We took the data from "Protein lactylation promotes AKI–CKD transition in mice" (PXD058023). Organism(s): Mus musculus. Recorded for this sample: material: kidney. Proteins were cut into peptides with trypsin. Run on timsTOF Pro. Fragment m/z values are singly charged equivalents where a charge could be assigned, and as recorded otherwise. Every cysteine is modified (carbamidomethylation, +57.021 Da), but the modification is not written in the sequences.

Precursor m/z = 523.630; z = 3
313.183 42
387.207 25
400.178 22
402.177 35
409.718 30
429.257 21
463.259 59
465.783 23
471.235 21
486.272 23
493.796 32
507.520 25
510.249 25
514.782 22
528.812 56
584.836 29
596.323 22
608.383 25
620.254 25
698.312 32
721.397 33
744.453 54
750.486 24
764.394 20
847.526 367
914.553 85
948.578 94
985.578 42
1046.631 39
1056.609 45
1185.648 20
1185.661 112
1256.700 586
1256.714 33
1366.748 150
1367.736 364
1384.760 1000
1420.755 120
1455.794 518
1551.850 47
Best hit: LAQAEAAGLHK(hib)VFK
P(correct): 0.85
Not ruled out: anything else (0.15)
Chemical formula: C72H117N19O20
Calculated mass: 1567.8722 Da
Explained intensity: 70%
Bond coverage: 8 of 13
Observed mass: 1567.868 Da
Residues whose order the peaks leave open: G8-L9, H10-K14
Fragment annotation:
744.45	y5+
914.55	y7+
985.58	y8+
1056.61	y9+
528.81	y9++
1185.66	y10+
1256.70	y11+
1384.76	y12+
1455.79	y13+
313.18	b3+
1366.75	y12-H2O+
1367.74	y12-NH3+